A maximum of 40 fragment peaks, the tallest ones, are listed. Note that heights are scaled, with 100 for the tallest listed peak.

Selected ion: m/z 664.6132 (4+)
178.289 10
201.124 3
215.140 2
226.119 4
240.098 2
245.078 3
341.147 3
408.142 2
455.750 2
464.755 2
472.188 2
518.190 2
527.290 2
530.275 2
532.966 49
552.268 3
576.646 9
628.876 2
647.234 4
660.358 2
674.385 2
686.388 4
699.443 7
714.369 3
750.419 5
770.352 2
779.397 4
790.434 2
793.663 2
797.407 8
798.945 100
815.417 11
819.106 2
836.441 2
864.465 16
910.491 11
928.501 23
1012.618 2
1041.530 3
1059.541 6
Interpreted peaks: nothing assigned
Best match: none found

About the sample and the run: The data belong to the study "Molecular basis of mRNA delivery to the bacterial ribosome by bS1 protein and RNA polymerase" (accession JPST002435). Sampled organism(s): Escherichia coli. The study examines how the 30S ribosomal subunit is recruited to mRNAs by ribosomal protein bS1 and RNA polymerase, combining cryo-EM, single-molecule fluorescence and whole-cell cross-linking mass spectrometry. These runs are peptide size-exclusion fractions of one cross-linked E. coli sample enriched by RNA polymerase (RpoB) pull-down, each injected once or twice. Sample conditions: fraction: peptide SEC fraction 6. The digesting enzyme was trypsin. Instrument: Orbitrap Fusion Lumos (fragmentation by HCD).